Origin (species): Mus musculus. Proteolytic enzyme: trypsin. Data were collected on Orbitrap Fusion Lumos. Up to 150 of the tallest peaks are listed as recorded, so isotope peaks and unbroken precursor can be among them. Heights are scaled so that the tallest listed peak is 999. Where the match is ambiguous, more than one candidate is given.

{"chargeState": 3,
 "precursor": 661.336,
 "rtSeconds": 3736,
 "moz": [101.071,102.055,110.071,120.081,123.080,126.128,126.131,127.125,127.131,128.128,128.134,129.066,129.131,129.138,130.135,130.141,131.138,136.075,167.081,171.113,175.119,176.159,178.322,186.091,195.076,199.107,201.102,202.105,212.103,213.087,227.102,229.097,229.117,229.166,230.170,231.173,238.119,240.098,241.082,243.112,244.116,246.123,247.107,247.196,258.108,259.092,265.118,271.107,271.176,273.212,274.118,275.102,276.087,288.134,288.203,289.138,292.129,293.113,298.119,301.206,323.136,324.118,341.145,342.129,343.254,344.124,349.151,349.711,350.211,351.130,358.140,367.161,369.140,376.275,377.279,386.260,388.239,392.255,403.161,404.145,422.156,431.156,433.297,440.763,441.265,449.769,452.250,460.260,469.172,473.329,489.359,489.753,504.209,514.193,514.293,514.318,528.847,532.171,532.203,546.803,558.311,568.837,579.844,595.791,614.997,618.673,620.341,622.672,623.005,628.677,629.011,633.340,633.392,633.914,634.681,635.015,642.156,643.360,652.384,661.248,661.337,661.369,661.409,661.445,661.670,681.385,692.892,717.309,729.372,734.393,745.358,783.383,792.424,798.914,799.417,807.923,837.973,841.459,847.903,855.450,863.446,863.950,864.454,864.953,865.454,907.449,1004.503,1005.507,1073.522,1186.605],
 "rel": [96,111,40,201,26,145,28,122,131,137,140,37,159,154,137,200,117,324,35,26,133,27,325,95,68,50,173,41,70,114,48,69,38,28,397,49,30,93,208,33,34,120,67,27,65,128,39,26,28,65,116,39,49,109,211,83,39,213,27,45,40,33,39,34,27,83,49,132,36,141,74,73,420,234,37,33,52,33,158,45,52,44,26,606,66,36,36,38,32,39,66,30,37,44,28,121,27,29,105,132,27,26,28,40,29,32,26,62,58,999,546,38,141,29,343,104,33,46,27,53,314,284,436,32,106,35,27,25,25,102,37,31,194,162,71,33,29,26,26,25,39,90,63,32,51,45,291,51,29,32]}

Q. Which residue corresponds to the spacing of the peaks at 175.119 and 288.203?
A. The residue matching the gap of 113.084 is leucine or isoleucine (L/I), residue mass 113.084.

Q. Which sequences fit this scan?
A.
  (tmt)-ASPGRLS(ph)PDFVEELR (almost certain, 99%)

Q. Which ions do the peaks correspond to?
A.
102.055 imm E
120.081 imm F
126.128 reporter
126.131 reporter
127.125 reporter
127.131 reporter
128.128 reporter
128.134 reporter
129.131 reporter
129.138 reporter
130.135 reporter
130.141 reporter
131.138 reporter
175.119 y_1
230.170 intact tag
231.173 intact tag 13C
271.176 y_2-NH3
273.212 a_1
288.203 y_2
301.206 b_1
349.711 b_5++
350.211 b_5++ 13C
388.239 b_2
440.763 b_7-H3PO4++
441.265 b_7-H3PO4++ 13C
489.753 b_7++
546.803 b_9-H3PO4++
595.791 b_9++
620.341 b_10-H3PO4++
628.677 parent-H3PO4+++
629.011 parent-H3PO4+++ 13C
661.337 parent+++
681.385 b_5-NH3
717.309 int. PDFVEE
734.393 b_12-H3PO4++
783.383 b_12++
792.424 y_6
798.914 b_13-H3PO4++
799.417 b_13-H3PO4++ 13C
847.903 b_13++
855.450 b_14-H3PO4++
907.449 y_7
1004.503 y_8
1005.507 y_8 13C
1073.522 y_9-H3PO4
1186.605 y_10-H3PO4

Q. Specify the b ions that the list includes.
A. b1, b2, b5, b7, b9, b12 and b13.

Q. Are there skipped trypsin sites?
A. 1; cleavage was missed after R5.